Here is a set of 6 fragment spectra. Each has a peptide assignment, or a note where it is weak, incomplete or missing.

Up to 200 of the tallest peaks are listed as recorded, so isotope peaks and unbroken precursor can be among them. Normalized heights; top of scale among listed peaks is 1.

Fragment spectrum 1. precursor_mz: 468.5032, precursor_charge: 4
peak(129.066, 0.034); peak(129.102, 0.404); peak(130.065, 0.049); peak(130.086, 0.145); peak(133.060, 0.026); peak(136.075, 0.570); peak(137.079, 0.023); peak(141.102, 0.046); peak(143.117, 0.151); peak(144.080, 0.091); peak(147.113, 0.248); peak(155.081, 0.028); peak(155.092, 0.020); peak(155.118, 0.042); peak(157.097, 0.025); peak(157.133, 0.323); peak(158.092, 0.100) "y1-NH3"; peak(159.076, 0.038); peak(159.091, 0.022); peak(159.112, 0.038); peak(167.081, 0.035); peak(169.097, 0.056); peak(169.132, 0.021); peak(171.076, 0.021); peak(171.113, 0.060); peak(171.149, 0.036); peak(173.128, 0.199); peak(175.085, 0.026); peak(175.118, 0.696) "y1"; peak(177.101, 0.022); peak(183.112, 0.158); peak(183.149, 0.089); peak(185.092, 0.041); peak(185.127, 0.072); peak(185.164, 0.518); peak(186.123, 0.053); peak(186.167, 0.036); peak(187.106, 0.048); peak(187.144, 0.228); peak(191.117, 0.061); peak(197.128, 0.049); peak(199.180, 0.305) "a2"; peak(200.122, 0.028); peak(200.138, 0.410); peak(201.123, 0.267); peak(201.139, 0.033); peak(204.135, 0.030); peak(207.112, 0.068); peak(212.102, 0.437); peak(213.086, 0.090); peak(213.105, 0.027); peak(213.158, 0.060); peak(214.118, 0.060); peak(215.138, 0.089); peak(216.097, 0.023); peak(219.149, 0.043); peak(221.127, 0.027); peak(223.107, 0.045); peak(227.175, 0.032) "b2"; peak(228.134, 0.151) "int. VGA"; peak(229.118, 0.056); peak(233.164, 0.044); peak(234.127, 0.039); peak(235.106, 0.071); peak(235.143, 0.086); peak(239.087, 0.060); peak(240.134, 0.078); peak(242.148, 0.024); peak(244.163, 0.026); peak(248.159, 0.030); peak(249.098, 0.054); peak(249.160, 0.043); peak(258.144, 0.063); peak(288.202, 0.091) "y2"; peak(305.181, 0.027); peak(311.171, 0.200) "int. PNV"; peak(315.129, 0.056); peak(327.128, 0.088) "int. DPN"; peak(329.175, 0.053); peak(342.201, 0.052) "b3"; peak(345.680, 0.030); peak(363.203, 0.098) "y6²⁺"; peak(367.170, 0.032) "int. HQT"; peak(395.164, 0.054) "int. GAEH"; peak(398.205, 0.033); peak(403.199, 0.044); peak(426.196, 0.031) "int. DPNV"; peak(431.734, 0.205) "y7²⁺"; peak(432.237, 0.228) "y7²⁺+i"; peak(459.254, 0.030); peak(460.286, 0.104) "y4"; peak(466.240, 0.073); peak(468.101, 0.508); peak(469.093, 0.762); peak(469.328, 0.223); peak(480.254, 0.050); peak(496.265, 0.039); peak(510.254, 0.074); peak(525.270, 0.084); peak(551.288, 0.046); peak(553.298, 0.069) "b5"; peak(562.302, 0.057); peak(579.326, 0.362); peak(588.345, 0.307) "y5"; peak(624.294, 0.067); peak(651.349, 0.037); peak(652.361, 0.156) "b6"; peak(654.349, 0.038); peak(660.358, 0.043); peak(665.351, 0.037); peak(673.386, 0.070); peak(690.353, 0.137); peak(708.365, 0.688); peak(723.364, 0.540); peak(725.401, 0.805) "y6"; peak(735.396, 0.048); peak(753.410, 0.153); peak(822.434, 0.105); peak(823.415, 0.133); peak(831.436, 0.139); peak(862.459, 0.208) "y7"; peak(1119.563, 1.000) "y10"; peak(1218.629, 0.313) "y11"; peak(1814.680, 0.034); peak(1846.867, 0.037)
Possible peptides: {"ILDPNVVGAEHHQTALR with an M+1 precursor": "99%"}
Modified residues: none
Source protein: ATP synthase subunit beta (atpD, A0A521G3N4)
Residues: 350-366

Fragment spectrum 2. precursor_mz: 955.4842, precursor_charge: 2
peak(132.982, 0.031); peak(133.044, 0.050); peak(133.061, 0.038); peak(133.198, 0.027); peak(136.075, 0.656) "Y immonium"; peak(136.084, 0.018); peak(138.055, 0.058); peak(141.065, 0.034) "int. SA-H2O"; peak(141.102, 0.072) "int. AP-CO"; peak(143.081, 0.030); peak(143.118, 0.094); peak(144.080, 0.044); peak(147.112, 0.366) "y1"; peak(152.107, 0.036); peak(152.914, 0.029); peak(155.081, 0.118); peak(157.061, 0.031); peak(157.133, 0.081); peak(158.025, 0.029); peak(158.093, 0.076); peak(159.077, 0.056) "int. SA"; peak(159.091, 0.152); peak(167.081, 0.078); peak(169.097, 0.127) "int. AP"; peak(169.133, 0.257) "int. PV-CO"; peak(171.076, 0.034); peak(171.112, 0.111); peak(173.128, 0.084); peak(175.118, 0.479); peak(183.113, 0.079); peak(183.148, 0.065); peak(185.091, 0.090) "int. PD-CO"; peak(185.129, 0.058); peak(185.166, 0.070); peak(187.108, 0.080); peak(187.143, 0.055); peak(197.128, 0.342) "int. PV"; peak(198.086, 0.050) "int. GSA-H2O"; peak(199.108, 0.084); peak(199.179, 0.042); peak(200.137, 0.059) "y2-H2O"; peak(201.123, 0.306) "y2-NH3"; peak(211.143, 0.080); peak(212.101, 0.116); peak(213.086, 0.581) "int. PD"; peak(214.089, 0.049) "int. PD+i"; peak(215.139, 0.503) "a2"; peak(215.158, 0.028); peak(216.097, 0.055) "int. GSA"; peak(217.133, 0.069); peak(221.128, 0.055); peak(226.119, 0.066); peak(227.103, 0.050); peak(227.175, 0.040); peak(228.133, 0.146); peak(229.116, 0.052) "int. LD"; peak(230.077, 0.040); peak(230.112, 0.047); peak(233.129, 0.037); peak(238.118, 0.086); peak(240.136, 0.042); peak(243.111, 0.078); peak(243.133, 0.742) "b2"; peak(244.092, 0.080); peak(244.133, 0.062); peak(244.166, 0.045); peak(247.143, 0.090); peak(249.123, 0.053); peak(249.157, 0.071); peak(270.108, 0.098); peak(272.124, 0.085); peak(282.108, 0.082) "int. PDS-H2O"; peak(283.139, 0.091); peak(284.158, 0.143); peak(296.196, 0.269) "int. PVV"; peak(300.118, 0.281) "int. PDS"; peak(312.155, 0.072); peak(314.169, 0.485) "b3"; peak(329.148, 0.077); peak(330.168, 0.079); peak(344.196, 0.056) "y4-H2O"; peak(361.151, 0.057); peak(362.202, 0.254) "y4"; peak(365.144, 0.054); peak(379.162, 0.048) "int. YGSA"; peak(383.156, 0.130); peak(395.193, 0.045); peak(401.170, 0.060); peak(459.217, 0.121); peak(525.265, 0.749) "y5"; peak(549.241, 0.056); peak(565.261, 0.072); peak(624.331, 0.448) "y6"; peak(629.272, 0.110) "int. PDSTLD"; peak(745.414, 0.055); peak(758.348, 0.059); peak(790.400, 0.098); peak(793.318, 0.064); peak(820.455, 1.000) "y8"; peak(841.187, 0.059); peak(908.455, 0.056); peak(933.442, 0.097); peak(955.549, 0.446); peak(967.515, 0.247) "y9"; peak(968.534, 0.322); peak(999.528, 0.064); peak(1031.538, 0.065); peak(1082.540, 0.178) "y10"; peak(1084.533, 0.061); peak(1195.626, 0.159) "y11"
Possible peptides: {"LEAPDSTLDFPVVYGSAK with an M+1 precursor": "99%"}
Modified residues: none
Source protein: Large ribosomal subunit assembly factor BipA (bipA, A0A521G4J9)
Residues: 152-169

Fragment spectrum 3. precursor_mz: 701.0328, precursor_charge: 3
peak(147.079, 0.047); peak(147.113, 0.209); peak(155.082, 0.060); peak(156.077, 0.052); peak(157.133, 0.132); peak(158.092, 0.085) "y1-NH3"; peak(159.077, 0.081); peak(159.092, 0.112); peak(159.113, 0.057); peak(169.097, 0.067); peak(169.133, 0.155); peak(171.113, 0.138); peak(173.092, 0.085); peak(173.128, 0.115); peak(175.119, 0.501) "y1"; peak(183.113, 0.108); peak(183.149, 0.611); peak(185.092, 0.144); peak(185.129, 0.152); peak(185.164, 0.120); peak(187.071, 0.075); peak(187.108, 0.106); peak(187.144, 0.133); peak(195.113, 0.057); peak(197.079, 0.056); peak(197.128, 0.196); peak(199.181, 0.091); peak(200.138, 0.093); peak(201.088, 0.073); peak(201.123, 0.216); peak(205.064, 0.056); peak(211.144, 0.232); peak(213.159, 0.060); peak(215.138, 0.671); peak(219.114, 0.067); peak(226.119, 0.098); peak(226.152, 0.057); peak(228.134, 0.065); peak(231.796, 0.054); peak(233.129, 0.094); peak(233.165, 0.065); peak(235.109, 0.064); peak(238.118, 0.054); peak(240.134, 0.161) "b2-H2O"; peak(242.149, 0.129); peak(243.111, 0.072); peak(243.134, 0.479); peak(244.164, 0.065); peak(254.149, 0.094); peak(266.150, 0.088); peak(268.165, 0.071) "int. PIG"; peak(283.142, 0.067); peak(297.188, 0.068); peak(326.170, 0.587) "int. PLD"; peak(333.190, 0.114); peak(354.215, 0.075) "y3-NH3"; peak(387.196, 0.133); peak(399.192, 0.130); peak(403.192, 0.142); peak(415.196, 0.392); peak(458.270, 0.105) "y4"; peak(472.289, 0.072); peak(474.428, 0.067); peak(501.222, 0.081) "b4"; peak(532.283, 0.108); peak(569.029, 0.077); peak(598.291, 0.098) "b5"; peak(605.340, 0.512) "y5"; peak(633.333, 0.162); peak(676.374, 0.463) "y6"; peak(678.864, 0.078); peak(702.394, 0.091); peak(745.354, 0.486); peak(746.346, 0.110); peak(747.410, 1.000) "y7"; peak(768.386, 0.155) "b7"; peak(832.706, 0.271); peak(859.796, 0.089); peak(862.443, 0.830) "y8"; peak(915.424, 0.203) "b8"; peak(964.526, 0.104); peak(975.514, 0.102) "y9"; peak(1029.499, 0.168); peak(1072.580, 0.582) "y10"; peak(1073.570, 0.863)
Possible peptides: {"KEDQPIGM(+15.99)IPLDAAFSPVR with an M+1 precursor": "99%"}
Modified residues: oxidation on M8
Source protein: DNA-directed RNA polymerase subunit alpha (rpoA, A0A521G4U6)
Residues: 172-190

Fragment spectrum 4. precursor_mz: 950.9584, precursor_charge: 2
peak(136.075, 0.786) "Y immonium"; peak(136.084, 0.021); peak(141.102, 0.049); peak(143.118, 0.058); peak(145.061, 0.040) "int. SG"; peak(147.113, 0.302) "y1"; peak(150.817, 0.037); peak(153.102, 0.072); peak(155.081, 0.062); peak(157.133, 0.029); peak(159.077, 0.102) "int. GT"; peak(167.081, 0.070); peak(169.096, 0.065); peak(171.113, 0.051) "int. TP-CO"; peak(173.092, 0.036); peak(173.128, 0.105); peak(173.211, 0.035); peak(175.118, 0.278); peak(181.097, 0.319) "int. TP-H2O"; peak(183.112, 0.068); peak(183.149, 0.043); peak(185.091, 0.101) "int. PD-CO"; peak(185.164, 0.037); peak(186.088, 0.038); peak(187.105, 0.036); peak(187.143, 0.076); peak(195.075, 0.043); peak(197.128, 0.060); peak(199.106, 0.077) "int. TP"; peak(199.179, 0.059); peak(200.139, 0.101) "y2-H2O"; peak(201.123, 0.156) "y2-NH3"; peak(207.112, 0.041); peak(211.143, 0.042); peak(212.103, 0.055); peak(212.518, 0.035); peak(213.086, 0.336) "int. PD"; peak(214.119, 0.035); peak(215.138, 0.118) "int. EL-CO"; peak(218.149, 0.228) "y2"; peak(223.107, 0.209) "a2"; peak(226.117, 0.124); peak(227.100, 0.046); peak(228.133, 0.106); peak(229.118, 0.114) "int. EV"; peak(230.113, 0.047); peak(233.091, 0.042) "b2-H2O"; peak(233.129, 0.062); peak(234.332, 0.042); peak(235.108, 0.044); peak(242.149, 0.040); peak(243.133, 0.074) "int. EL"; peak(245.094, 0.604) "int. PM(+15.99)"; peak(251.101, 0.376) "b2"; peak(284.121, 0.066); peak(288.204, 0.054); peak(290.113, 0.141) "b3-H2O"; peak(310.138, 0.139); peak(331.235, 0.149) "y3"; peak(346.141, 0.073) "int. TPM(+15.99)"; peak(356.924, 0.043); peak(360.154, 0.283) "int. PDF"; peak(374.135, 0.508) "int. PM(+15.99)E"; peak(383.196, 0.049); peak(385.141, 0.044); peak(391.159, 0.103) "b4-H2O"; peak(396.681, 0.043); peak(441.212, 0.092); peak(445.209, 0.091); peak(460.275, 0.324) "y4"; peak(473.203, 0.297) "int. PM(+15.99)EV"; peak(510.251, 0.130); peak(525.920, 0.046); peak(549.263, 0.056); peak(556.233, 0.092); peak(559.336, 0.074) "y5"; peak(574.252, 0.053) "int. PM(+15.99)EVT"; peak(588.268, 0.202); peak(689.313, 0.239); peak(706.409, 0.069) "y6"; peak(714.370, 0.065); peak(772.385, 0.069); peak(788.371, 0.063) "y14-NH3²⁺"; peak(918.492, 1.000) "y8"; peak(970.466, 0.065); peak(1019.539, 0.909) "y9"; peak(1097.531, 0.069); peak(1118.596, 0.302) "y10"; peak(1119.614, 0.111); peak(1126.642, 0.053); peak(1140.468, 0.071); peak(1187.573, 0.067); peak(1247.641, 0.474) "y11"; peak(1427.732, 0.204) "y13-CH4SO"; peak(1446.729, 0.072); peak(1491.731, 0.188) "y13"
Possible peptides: {"YSGTPM(+15.99)EVTPDFVELAK with an M+1 precursor": "98%"}
Modified residues: oxidation on M6
Source protein: Acetolactate synthase (CDV28_11019, A0A521G2R3)
Residues: 493-509

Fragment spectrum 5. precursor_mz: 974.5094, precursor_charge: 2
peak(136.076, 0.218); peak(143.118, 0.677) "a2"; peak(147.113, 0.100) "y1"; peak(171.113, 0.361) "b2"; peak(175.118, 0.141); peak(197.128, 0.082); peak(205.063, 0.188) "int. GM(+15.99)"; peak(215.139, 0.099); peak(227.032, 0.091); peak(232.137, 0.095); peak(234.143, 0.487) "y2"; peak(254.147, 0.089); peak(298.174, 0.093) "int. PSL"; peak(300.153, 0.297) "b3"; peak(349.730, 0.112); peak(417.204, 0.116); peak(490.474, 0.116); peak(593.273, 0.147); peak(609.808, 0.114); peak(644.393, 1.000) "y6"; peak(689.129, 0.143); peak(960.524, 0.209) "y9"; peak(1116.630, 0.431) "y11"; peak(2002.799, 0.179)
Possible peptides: {"GIELGM(+15.99)VDGVTTNPSLISK with an M+1 precursor": "90%"}
Modified residues: oxidation on M6
Source protein: Probable transaldolase (tal, A0A521G409)
Residues: 16-34

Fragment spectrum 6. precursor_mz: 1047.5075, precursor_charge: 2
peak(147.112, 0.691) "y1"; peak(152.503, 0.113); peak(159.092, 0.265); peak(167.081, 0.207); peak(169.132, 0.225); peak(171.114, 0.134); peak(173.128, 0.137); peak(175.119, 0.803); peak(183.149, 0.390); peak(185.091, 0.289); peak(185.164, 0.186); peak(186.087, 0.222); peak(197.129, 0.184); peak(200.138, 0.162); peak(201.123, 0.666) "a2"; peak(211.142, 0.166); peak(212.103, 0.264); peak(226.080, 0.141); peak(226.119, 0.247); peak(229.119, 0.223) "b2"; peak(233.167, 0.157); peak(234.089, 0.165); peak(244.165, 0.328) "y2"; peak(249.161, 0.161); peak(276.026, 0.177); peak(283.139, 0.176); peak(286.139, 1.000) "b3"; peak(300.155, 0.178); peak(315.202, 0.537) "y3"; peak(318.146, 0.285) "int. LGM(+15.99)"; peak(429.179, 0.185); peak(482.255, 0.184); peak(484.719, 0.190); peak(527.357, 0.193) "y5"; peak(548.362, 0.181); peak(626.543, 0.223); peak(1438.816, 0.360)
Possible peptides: {"DLGM(+15.99)LAQDADGN(+0.98)SYVLVAPK": "25%", "DLGM(+15.99)LAQ(+0.98)DADGNSYVLVAPK": "10%", "other": "65%"}

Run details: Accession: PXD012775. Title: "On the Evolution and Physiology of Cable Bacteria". The sample was prepared from Candidatus Electronema. Metaproteomics of freshwater sediment enriched in the cable bacterium Candidatus Electronema sp. GS, used to support genome-based models of sulfide oxidation, carbon fixation and long-distance electron transport. Lysate aliquots were solubilized in water or 20–100% formic acid to depolymerize resistant proteins before label-free proteomics. The sample was digested using trypsin. Data acquired on Q Exactive. The peak lists were processed by MaxQuant, which moves fragments of known charge to their 1+ m/z.